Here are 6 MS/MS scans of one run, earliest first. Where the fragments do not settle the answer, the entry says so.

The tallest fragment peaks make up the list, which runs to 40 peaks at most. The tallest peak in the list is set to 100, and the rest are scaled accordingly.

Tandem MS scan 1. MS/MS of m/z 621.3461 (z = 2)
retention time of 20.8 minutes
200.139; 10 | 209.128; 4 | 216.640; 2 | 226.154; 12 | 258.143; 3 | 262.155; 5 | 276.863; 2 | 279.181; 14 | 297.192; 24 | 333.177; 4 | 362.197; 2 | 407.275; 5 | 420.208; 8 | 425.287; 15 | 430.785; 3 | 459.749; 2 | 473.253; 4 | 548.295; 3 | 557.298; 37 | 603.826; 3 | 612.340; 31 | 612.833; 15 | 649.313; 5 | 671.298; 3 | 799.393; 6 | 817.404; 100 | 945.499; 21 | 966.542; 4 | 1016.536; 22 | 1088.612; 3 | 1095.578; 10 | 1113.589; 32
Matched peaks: 200.139 -> internal AK, 209.128 -> b(2)-17, 226.154 -> b(2), 258.143 -> y(2)-18, 279.181 -> b(3)-18, 297.192 -> b(3), 333.177 -> y(3), 407.275 -> b(4)-18, 420.208 -> y(4), 425.287 -> b(4), 473.253 -> y(9)(2+), 548.295 -> b(11)(2+), 557.298 -> y(11)(2+), 612.340 -> precursor-18(2+), 612.833 -> precursor-17(2+), 649.313 -> y(6), 799.393 -> y(8)-18, 817.404 -> y(8), 945.499 -> y(9), 966.542 -> b(10), 1016.536 -> y(10), 1095.578 -> b(11), 1113.589 -> y(11)
Suggested sequence: KPAKPATQSGEK
How sure: 0.99
Molecular formula: C53H92N16O18
Calculated monoisotopic mass: 1240.6776 Da
Precursor mass error: +0.1 ppm
Bond coverage: 9 of 11

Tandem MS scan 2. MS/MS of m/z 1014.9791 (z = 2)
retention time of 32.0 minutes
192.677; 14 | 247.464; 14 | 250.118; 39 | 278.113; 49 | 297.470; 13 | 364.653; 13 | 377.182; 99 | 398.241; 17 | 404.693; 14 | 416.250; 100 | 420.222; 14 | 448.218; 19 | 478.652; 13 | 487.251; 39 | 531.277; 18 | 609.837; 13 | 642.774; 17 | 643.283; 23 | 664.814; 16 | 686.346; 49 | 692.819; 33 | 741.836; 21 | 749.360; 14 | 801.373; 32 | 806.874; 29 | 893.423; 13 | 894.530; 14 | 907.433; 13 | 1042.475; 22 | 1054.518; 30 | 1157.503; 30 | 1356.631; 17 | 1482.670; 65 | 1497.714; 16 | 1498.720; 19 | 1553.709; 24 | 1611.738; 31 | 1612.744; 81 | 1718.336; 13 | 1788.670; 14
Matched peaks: 250.118 -> a(2), 278.113 -> b(2), 377.182 -> b(3), 487.251 -> y(4), 686.346 -> y(7), 741.836 -> y(15)(2+), 801.373 -> y(8), 1054.518 -> y(11), 1482.670 -> y(15), 1553.709 -> y(16)
Suggested sequence: NYVVAPESDGPVN[Deamidated]GAAPNEK
How sure: 0.90
Molecular formula: C87H133N23O33
Calculated monoisotopic mass: 2027.9436 Da
Precursor mass error: +0.0 ppm
Bond coverage: 8 of 19

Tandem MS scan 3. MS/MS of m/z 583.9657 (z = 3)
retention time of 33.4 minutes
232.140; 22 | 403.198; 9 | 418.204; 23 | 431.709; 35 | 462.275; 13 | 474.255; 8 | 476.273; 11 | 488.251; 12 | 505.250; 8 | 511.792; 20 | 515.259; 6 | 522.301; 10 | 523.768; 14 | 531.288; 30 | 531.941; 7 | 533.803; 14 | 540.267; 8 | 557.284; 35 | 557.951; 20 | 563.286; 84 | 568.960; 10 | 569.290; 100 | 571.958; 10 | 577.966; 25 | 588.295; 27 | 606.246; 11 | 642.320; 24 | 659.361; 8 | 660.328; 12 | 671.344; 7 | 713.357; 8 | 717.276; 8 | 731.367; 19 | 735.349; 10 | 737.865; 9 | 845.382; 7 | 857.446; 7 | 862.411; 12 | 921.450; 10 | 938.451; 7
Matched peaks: 232.140 -> y(2), 403.198 -> b(6)(2+), 418.204 -> y(4), 531.288 -> y(5), 577.966 -> precursor-18(3+), 642.320 -> y(6)-18, 660.328 -> y(6), 713.357 -> y(7)-18, 731.367 -> y(7)
Suggested sequence: RRPIEETLAEIGEGR, carrying an aluminium ion in place of three protons (+23.958 Da) at an undetermined site
How sure: 0.40

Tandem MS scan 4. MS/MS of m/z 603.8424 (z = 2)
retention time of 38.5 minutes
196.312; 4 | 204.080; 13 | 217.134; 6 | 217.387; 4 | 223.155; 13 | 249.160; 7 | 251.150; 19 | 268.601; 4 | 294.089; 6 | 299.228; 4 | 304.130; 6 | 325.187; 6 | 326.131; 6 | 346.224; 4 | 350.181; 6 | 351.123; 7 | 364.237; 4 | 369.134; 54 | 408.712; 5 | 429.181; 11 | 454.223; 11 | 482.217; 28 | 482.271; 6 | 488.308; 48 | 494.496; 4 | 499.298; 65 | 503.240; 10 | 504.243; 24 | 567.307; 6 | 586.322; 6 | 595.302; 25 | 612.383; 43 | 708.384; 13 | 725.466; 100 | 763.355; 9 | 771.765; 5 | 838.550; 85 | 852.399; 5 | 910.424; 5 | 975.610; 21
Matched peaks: 204.080 -> a(2), 223.155 -> internal HL-28, 251.150 -> internal HL, 325.187 -> internal PLN, 351.123 -> b(3)-18, 364.237 -> internal HLL, 369.134 -> b(3), 454.223 -> a(4), 482.217 -> b(4), 482.271 -> y(4)-17, 488.308 -> y(8)(2+), 499.298 -> y(4), 567.307 -> a(5), 595.302 -> b(5), 612.383 -> y(5), 708.384 -> b(6), 725.466 -> y(6), 838.550 -> y(7), 975.610 -> y(8)
Suggested sequence: C[Carbamidomethyl]AHLLIPLNR
How sure: 0.99
Molecular formula: C53H91N17O13S
Calculated monoisotopic mass: 1205.6703 Da
Precursor mass error: -0.0 ppm
Bond coverage: 5 of 9

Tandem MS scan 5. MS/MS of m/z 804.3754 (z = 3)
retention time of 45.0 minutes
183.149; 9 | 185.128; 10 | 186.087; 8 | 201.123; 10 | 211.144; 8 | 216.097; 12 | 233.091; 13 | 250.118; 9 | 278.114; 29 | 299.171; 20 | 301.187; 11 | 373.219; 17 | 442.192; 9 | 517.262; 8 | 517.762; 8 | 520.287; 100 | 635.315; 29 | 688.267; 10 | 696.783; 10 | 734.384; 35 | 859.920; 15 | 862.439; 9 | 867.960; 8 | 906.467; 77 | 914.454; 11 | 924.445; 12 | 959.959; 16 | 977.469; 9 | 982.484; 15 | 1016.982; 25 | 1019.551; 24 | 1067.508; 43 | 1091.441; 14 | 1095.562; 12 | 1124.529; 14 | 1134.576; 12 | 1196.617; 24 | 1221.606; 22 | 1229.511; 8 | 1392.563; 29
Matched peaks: 186.087 -> internal NA, 216.097 -> internal NT, 250.118 -> a(2), 278.114 -> b(2), 373.219 -> y(3), 520.287 -> y(4), 635.315 -> y(5), 734.384 -> y(6), 906.467 -> y(8), 924.445 -> y(16)(2+), 959.959 -> y(17)(2+), 1016.982 -> y(18)(2+), 1019.551 -> y(9), 1067.508 -> y(19)(2+), 1091.441 -> b(9), 1124.529 -> y(20)(2+), 1134.576 -> y(10), 1221.606 -> y(11), 1392.563 -> b(12)
Suggested sequence: YNTNAEFTQVSDITAVDFPTR plus a sodium ion in place of a proton (+21.982 Da), site not determined
How sure: 0.90

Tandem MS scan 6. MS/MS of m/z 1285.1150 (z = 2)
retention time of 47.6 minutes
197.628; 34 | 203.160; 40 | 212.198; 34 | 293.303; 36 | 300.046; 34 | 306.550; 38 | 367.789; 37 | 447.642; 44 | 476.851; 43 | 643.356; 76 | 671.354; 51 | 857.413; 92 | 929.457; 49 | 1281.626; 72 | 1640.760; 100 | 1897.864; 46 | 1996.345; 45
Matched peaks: 643.356 -> a(6), 671.354 -> b(6), 857.413 -> b(8), 1281.626 -> y(11), 1640.760 -> y(14), 1897.864 -> y(17)
Suggested sequence: VVFTSHADAPFDVC[Carbamidomethyl]FENVLTGSR selected as M+1
How sure: 0.60

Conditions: Source species: Thermochaetoides thermophila. Purified complex I reduced with TCEP, alkylated with IAA, digested on S-Trap, C18 desalted; nanoLC on 50 cm C18 column, 45 min gradient, Orbitrap Fusion Lumos data-dependent HCD. Experimental condition: material: purified mitochondrial complex I. Proteins were proteolysed with trypsin. Tandem mass spectra were obtained on Orbitrap Fusion Lumos by means of HCD fragmentation.